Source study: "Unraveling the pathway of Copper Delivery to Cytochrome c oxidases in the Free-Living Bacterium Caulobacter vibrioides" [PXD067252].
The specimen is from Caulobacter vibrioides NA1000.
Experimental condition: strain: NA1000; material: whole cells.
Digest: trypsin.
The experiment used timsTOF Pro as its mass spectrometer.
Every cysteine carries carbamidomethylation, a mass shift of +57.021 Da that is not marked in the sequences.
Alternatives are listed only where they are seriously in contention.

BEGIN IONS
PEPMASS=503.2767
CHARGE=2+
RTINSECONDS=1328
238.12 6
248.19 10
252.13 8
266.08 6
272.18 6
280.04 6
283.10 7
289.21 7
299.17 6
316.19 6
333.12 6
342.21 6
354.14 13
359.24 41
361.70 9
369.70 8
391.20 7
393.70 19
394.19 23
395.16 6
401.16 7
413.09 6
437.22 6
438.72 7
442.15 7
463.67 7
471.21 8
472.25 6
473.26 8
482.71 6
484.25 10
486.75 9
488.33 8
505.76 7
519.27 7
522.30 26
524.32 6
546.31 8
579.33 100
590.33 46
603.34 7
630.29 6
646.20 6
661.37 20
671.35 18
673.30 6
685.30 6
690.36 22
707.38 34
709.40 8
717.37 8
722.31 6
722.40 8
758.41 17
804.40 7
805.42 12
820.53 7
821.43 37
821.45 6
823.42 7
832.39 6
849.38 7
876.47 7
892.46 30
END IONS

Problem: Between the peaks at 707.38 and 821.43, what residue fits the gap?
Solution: With a residue mass of 114.04, asparagine (N) matches the gap of 114.05.

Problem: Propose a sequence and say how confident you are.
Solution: LANQGYAIR
Match probability: 99%

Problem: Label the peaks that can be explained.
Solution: 579.33 = y5 | 359.24 = y3 | 821.43 = y7 | 707.38 = y6 | 892.46 = y8 | 522.30 = y4 | 690.36 = y6-NH3 | 484.25 = b5 | 804.40 = y7-NH3 | 299.17 = b3 | 630.29 = b6-NH3

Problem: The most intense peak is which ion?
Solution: The ion observed at m/z 579.33 is y5. It represents the last 5 residues (GYAIR), charge 1+.

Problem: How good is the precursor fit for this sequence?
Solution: Theoretical m/z = 503.2774, thus error = -1.5 ppm.

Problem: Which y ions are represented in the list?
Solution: y3, y4, y5, y6, y7 and y8.

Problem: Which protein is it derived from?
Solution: Flagellar biosynthesis protein FlhA (flhA, Q03845), residues 419 to 427.